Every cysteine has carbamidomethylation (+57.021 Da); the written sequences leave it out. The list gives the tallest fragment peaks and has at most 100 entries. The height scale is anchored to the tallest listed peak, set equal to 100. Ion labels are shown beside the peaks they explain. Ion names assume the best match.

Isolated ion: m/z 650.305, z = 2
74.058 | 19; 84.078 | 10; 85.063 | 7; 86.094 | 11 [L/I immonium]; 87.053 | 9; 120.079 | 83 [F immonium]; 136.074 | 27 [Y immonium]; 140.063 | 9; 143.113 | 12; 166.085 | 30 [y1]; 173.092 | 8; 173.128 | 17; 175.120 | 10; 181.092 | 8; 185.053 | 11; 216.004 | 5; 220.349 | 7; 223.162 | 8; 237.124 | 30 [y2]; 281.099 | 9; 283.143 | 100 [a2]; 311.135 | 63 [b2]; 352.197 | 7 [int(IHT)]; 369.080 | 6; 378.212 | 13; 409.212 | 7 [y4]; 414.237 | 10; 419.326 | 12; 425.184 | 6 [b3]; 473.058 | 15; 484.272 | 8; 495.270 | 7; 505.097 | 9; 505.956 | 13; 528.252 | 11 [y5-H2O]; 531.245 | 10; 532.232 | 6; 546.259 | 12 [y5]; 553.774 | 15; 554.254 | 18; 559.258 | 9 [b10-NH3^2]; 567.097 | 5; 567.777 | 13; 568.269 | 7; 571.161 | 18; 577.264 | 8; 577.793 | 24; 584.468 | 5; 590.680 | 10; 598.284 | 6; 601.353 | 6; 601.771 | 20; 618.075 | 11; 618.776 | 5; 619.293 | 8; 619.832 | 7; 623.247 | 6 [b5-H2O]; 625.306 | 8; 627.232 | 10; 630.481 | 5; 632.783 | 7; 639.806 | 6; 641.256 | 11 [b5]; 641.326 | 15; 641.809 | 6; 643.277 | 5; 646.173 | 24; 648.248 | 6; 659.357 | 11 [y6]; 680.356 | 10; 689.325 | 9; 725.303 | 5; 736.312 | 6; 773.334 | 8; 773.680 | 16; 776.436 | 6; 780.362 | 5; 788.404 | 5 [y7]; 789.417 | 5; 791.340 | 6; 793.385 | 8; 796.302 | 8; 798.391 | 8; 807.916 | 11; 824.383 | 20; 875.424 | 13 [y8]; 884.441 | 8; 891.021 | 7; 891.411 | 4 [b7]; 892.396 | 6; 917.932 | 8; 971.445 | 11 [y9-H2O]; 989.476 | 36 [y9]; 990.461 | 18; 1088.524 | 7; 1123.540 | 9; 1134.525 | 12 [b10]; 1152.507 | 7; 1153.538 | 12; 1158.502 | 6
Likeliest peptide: FYNSEIHTAAF (99%)
Modifications: none | Calculated mass: 1298.5932 Da | Explained intensity: 40% | Backbone bonds with an ion: 8 of 10 | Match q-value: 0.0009 | Protein: spermidine synthase (L484_027798, W9S1V8) | Protein positions: 310-320 | Observed mass: 1298.595 Da | Peptide ends: one end was not made by the enzyme | Order not fixed by the main ion series: F1-Y2, T8-A9

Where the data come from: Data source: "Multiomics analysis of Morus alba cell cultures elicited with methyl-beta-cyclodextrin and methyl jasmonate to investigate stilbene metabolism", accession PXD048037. In terms of species, the sample is from Morus alba. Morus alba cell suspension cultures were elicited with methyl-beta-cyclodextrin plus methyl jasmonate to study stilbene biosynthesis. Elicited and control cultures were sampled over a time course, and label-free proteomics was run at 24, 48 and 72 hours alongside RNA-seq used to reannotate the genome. Experimental condition: material: suspension culture cells; extract: total protein, phenol extraction, tryptic digest. enzyme=trypsin. These are CID spectra acquired on 6550 iFunnel Q-TOF LC/MS.